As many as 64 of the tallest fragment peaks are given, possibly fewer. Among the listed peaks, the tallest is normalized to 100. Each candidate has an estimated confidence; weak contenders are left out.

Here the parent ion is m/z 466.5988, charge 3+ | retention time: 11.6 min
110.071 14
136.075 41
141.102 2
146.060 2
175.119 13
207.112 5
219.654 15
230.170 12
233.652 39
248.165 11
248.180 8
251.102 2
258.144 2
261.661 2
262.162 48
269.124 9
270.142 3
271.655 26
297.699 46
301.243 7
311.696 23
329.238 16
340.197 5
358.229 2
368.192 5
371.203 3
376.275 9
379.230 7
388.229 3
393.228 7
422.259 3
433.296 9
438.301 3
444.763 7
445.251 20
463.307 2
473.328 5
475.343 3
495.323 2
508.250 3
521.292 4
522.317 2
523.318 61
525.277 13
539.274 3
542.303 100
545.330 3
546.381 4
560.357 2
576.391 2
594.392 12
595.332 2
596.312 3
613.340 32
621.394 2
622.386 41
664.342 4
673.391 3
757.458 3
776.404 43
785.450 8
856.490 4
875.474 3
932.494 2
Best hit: (+229.16)-VHGVYAPGNVR - high
Chemical formula: C60[13C]4H101N18[15N]O16; Calculated monoisotopic mass: 1396.7778 Da; Intensity explained: 77%; Bonds covered: 9 of 10; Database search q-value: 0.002; From protein: Fructose-bisphosphate aldolase (CTHT_0050360, G0SD09); Location: 208-218; Peptide ends: one end was not made by the enzyme; Order taken from the database: N9-V10
Peak annotations:
110.071 14 immonium H
136.075 41 immonium Y
141.102 2 ?
146.060 2 ?
175.119 13 y(1)
207.112 5 ?
219.654 15 ?
230.170 12 intact tag
233.652 39 b(2) 2+
248.165 11 ?
248.180 8 ?
251.102 2 ?
258.144 2 ?
261.661 2 ?
262.162 48 b(3) 2+
269.124 9 int. PGN
270.142 3 ?
271.655 26 y(5) 2+
297.699 46 ?
301.243 7 a(1)
311.696 23 b(4) 2+
329.238 16 b(1)
340.197 5 ?
358.229 2 ?
368.192 5 int. PGNV
371.203 3 y(3)-NH3
376.275 9 ?
379.230 7 ?
388.229 3 y(3)
393.228 7 b(5) 2+
422.259 3 ?
433.296 9 ?
438.301 3 a(2)
444.763 7 ?
445.251 20 y(4)
463.307 2 ?
473.328 5 ?
475.343 3 ?
495.323 2 a(3)
508.250 3 ?
521.292 4 ?
522.317 2 ?
523.318 61 b(3)
525.277 13 y(5)-NH3
539.274 3 ?
542.303 100 y(5)
545.330 3 ?
546.381 4 ?
560.357 2 ?
576.391 2 ?
594.392 12 a(4)
595.332 2 ?
596.312 3 y(6)-NH3
613.340 32 y(6)
621.394 2 ?
622.386 41 b(4)
664.342 4 ?
673.391 3 ?
757.458 3 a(5)
776.404 43 y(7)
785.450 8 b(5)
856.490 4 b(6)
875.474 3 y(8)
932.494 2 y(9)

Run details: The biological source of the sample is Thermochaetoides thermophila. Recorded for this sample: strain: CGMCC 3.17990; material: mycelium; medium: CCM medium; time: 3 days growth; temperature: 30, 50 and 55 °C mixed in one TMT set; fraction: 5. Protease for the digest: trypsin. The measurements used Q Exactive Plus as the mass spectrometer and HCD for fragmentation.